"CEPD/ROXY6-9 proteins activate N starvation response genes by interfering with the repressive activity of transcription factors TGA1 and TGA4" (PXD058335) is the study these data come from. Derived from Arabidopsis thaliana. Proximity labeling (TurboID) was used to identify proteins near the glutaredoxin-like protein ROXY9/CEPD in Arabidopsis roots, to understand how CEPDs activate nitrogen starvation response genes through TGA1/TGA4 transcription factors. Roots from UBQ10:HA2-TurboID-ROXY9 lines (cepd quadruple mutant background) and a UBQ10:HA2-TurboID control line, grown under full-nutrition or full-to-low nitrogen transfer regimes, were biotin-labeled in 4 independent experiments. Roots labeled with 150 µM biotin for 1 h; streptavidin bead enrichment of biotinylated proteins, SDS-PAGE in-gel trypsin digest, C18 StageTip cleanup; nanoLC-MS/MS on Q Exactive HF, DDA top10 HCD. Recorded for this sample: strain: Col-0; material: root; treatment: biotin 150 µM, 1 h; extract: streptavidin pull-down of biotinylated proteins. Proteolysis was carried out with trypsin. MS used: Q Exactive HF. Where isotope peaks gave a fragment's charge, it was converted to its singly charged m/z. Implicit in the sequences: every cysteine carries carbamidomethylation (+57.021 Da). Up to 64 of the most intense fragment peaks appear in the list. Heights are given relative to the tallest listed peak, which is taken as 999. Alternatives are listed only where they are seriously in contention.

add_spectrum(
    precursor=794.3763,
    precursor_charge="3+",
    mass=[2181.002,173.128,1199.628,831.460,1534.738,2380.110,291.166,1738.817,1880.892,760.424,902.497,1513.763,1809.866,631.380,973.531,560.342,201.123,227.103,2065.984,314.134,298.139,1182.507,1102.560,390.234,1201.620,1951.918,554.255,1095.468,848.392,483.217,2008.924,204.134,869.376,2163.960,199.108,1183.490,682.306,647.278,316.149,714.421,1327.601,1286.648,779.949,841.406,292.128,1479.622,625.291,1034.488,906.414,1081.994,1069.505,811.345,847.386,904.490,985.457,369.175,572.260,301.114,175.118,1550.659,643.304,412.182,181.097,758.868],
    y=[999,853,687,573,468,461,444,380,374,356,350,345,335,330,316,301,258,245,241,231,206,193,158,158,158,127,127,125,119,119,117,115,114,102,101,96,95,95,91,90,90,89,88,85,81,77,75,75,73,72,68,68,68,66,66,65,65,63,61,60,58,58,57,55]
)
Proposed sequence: SIDGGAAAGFPESPEAAAEAGLVSGK plus a sodium ion in place of a proton (+21.982 Da), site not determined, highly likely, 90%
Precursor neutral mass: 2380.107 Da
Fragment ions: 173.128 is a2, 199.108 is internal PE-CO, 201.123 is b2, 204.134 is y2, 227.103 is internal PE, 291.166 is y3, 298.139 is b3-H2O, 301.114 is internal DGGA, 314.134 is internal SPE, 316.149 is b3, 369.175 is internal PEAA, 390.234 is y4, 412.182 is b5-H2O, 483.217 is b6-H2O, 554.255 is b7-H2O, 560.342 is y6, 572.260 is b7, 625.291 is b8-H2O, 631.380 is y7, 643.304 is b8, 682.306 is b9-H2O, 758.868 is y16-H2O++, 760.424 is y8, 831.460 is y9, 841.406 is y17++, 847.386 is b10, 902.497 is y10, 973.531 is y11, 1081.994 is y24-H2O++, 1095.468 is b12, 1102.560 is y12, 1182.507 is b13, 1199.628 is y13, 1286.648 is y14, 1479.622 is b16, 1534.738 is y16, 1550.659 is b17, 1738.817 is y18, 1809.866 is y19, 1880.892 is y20, 1951.918 is y21, 2008.924 is y22, 2065.984 is y23, 2163.960 is y24-NH3, 2181.002 is y24